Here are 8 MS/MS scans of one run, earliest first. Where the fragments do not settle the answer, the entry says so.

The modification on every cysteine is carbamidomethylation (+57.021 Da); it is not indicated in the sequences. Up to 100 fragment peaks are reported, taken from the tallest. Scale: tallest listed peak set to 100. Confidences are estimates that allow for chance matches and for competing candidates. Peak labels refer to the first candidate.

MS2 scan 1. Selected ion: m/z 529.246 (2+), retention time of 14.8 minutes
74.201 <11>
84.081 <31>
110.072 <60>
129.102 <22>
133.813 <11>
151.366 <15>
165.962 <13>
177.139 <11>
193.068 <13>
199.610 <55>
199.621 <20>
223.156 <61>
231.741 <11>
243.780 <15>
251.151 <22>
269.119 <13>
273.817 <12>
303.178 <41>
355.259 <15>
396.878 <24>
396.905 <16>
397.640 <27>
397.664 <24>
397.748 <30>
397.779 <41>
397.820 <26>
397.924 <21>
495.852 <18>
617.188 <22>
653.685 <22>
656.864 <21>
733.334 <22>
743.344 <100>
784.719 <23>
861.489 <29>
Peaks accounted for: nothing assigned
Top candidate: unidentified
Precursor neutral mass: 1056.477 Da

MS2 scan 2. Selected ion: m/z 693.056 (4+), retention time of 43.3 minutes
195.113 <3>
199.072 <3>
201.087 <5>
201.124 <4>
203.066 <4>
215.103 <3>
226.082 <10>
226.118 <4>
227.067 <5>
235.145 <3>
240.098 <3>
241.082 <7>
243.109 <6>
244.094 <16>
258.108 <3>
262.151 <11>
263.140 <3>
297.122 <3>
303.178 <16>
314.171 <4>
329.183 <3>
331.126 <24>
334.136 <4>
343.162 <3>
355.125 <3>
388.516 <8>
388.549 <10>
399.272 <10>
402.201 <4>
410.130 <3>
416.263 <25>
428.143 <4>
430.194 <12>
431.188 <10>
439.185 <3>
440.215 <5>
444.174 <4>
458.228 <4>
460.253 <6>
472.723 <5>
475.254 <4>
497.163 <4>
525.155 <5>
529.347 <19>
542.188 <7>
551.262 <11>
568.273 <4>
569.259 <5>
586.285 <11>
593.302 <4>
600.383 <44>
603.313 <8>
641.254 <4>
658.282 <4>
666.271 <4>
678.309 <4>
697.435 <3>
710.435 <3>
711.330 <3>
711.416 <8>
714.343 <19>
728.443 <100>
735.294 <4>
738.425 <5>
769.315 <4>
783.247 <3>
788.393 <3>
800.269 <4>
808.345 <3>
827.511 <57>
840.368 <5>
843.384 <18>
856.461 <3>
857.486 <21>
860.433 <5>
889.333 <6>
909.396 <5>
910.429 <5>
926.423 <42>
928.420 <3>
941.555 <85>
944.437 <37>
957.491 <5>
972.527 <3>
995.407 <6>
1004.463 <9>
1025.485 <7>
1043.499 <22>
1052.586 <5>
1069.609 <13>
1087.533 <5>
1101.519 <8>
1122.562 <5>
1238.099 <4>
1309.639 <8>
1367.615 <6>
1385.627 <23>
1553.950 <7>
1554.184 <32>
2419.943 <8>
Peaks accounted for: nothing assigned
Top candidate: none found
Precursor neutral mass: 2768.195 Da
Several fragments fit a peptide of similar m/z: SDNQNVQALLQR (2+, m/z 693.36): 203.066 b2, 303.178 y2, 416.263 y3, 529.347 y4, 600.383 y5, 658.282 b6, 728.443 y6, 827.511 y7, 941.555 y8, 1069.609 y9

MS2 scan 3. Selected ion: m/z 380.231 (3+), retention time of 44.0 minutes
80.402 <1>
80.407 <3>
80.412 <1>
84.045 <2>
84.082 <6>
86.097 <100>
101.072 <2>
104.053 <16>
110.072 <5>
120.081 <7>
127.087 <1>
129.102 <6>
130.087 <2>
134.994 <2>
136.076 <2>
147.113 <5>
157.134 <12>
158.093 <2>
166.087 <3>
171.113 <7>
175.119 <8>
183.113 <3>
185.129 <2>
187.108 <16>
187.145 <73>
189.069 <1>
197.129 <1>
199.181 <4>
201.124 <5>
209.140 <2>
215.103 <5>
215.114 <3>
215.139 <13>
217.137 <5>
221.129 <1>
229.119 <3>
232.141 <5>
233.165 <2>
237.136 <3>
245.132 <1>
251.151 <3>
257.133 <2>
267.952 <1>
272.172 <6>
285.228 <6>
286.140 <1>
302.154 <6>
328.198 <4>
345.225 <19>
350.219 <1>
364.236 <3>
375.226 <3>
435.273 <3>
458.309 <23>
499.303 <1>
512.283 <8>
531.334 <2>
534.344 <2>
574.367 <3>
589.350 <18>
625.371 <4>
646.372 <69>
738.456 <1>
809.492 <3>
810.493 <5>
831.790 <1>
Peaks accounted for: nothing assigned
Top candidate: unknown
Precursor neutral mass: 1137.671 Da
Several fragments fit a peptide of similar m/z: LGMILGR (2+, m/z 380.23): 171.113 b2, 175.119 y1, 232.141 y2, 302.154 b3, 345.225 y3, 458.309 y4, 589.350 y5, 646.372 y6

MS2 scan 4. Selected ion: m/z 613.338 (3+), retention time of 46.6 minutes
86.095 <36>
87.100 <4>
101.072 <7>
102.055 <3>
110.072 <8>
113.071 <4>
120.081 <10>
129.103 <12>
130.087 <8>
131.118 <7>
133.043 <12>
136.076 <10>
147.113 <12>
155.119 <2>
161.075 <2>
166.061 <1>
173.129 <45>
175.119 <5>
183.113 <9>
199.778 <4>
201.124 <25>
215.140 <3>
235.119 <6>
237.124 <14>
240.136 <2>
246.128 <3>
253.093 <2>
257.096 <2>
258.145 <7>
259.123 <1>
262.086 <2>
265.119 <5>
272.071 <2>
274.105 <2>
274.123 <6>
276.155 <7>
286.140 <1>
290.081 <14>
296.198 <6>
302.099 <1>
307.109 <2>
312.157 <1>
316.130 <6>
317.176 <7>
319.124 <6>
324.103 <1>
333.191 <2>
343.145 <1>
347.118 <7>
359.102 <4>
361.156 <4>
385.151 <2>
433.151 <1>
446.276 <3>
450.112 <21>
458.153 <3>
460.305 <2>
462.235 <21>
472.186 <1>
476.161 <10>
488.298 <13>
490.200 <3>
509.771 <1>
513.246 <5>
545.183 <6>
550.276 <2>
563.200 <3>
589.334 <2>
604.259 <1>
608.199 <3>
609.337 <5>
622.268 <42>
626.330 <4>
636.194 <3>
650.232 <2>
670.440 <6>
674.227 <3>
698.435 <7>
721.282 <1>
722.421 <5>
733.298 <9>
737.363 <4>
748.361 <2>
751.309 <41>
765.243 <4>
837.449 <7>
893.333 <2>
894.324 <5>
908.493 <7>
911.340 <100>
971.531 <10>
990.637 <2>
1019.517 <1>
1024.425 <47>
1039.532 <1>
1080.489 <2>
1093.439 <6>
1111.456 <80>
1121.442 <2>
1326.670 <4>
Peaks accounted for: 147.113 y1, 513.246 y5, 626.330 y6, 488.298 b4, 698.435 b6, 971.531 b9, 129.103 y1-H2O, 130.087 y1-NH3, 737.363 y7-NH3, 837.449 b16-H2O++, 460.305 a4, 670.440 a6, 86.095 immonium L/I, 101.072 immonium Q, 110.072 immonium H, 120.081 immonium F
Top candidate: RFIAPLTGDLQIGHDGK, leaning, 70%
Precursor neutral mass: 1836.992 Da
Further peaks fit a co-eluting peptide: ISLCECWEK (2+, m/z 612.77): 201.124 b2, 276.155 y2, 462.235 y3, 622.268 y4, 751.309 y5, 911.340 y6, 1024.425 y7, 1111.456 y8

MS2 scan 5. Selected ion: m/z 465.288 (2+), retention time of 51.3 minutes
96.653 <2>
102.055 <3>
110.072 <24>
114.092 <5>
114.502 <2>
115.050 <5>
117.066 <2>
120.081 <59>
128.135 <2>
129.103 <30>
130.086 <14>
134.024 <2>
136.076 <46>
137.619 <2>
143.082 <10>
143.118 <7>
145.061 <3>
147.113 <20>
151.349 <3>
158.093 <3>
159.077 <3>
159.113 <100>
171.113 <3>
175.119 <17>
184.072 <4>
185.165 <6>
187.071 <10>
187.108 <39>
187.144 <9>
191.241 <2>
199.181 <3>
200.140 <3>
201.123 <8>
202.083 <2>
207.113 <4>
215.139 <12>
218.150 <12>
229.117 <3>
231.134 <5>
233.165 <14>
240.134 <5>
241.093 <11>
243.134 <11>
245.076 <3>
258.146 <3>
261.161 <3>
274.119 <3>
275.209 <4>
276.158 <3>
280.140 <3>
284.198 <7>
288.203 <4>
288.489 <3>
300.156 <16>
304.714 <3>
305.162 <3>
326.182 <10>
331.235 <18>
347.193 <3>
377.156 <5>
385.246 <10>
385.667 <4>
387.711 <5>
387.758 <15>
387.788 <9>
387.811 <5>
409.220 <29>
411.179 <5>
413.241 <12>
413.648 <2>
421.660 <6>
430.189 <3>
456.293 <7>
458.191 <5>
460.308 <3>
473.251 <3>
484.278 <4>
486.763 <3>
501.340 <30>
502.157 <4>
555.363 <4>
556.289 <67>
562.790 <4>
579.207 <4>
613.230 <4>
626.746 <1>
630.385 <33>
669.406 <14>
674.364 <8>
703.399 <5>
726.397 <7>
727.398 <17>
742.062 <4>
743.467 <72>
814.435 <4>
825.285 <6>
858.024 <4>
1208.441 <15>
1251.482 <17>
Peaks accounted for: 147.113 y1, 218.150 y2, 331.235 y3, 501.340 y5, 630.385 y6, 743.467 y7, 187.108 b2, 129.103 y1-H2O, 130.086 y1-NH3, 200.140 y2-H2O, 201.123 y2-NH3, 159.113 a2, 284.198 GIL internal, 300.156 LEG internal, 413.241 LEGI internal, 102.055 immonium E
Top candidate: SVLEGILAK, fairly confident, 95%
Calculated mass: 928.5593 Da
Bond coverage: 6 of 8
Precursor neutral mass: 928.561 Da
Stretches of unproven order: S1-V2, G5-I6

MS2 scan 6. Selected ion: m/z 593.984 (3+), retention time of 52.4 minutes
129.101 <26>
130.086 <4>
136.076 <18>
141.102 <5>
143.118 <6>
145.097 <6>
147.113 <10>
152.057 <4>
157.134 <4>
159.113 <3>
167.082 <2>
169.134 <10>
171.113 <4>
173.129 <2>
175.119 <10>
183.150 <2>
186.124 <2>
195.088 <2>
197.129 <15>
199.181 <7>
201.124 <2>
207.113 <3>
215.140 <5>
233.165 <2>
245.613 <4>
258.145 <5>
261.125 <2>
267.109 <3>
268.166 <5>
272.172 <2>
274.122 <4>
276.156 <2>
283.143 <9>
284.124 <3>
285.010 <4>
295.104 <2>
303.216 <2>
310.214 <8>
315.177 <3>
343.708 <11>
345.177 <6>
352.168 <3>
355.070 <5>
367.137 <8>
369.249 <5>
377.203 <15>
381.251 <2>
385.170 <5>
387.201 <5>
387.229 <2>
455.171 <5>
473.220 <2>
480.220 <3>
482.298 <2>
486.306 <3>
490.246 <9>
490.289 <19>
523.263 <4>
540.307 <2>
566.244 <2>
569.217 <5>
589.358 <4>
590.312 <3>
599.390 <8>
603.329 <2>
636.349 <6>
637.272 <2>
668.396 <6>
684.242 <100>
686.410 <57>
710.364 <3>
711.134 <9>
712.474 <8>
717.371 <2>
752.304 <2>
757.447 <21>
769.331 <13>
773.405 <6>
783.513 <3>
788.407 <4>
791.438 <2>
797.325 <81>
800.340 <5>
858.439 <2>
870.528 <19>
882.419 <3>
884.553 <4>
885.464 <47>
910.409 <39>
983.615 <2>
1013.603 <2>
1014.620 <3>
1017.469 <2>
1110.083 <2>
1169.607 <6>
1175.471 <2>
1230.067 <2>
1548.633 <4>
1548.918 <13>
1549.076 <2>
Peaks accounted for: nothing assigned
Top candidate: no reliable match
Precursor neutral mass: 1778.930 Da

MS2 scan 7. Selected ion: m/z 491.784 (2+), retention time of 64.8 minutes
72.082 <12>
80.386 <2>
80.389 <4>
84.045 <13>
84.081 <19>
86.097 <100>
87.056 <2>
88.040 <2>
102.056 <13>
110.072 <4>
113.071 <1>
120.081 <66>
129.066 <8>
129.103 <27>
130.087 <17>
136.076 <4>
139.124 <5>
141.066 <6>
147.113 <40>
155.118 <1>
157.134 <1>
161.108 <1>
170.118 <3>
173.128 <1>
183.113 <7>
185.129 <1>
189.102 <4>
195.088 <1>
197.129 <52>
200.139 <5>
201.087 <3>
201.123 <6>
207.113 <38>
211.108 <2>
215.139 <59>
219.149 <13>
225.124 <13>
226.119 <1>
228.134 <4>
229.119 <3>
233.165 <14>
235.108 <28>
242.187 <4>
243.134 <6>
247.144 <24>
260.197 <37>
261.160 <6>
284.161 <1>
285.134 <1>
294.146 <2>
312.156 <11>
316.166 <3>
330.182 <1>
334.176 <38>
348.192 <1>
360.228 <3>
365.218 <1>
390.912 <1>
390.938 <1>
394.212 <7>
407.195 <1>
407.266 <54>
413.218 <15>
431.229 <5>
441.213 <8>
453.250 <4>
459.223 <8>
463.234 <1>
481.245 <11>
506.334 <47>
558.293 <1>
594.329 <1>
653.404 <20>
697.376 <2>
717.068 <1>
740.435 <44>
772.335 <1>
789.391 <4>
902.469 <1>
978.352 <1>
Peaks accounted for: 147.113 y1, 260.197 y2, 407.266 y3, 506.334 y4, 653.404 y5, 740.435 y6, 243.134 b2, 129.103 y1-H2O, 130.087 y1-NH3, 242.187 y2-H2O, 225.124 b2-H2O, 312.156 b3-H2O, 459.223 b4-H2O, 558.293 b5-H2O, 102.056 a1, 215.139 a2, 173.128 LS-CO internal, 183.113 LS-H2O internal, 201.123 LS internal, 207.113 SF-CO internal, 219.149 FV-CO internal, 233.165 FL-CO internal, 235.108 SF internal, 247.144 FV internal, 261.160 FL internal, 316.166 SFV-H2O internal, 330.182 LSF-H2O internal, 334.176 SFV internal, 348.192 LSF internal, 360.228 VFL internal, 394.212 FVF internal, 481.245 SFVF internal, 72.082 immonium V, 84.045 immonium E-H2O, 84.081 immonium K-NH3, 86.097 immonium L/I, 120.081 immonium F
Top candidate: ELSFVFLK, confident, 98%
Calculated mass: 981.5535 Da
Bond coverage: 6 of 7
Precursor neutral mass: 981.553 Da
Stretches of unproven order: E1-L2

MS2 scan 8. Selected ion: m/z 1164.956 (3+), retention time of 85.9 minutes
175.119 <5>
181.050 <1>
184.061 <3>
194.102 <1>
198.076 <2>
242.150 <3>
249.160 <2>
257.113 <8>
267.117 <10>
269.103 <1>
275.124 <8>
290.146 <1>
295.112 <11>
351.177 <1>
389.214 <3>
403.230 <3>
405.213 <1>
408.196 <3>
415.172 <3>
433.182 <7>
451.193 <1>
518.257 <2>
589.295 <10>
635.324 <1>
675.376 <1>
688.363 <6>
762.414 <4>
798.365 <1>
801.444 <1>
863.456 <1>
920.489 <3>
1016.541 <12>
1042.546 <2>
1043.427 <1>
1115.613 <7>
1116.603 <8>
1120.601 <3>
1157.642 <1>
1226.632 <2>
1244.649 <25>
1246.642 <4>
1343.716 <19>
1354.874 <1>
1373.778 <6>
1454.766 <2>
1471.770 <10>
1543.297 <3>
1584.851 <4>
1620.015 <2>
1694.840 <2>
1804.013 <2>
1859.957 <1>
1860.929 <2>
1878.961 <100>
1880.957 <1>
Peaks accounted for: nothing assigned
Top candidate: not identified
Precursor neutral mass: 3491.846 Da

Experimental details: Sample conditions: organism: Treponema phagedenis; material: cell pellet. The protease here was trypsin. Note that the instrument was Q Exactive.